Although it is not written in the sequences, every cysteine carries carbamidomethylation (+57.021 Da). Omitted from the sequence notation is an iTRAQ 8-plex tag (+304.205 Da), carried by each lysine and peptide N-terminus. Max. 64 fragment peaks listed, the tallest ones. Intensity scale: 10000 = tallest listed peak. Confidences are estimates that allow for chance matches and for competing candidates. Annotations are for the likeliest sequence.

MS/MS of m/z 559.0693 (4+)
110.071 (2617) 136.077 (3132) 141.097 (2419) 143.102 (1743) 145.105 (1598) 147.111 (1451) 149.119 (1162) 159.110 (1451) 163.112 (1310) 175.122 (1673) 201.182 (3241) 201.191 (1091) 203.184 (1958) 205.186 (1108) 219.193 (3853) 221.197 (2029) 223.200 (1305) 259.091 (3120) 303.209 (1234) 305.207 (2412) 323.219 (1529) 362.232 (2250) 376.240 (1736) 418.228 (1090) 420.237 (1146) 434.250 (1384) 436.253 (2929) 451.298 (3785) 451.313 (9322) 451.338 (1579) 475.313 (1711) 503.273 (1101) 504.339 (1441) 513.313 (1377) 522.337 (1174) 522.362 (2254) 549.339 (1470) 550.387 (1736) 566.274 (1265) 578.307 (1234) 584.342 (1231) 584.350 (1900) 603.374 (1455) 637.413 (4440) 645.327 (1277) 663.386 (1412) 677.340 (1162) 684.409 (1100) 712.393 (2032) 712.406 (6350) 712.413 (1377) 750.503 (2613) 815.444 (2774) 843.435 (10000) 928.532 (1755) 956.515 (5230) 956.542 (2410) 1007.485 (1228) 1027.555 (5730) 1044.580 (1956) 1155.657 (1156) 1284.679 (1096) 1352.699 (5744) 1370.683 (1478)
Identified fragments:
y1 451.313
y2 550.387
y3 637.413
y4 750.503
b1 376.240
b2 513.313
b3 584.342
b4 712.406
b5 843.435
b6 956.542
b7 1027.555
b8 1155.657
b8^2 578.307
b10 1370.683
b10-H2O 1352.699
b10-NH3^2 677.340
a4 684.409
a5 815.444
a6 928.532
immonium H 110.071
cleaved tag 305.207
Assignment: AHAQMLAQQSLISVK
Confidence: 99%
PTMs: only the fixed ones
Formula: C84[13C]14H169N27[15N]2O27S
Calculated monoisotopic mass: 2232.2874 Da
Error: -17.6 ppm
Measured neutral mass: 2232.248 Da
Stretches of unproven order: Q9-S10

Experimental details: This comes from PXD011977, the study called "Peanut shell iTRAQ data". In terms of species, the sample is from Arachis hypogaea. Sample details: run type: fraction series; material: shell; extract: high-pH reversed-phase peptide fraction; itraq channels: mixed treatment conditions. The digestion used trypsin. Instrument of acquisition: TripleTOF 5600.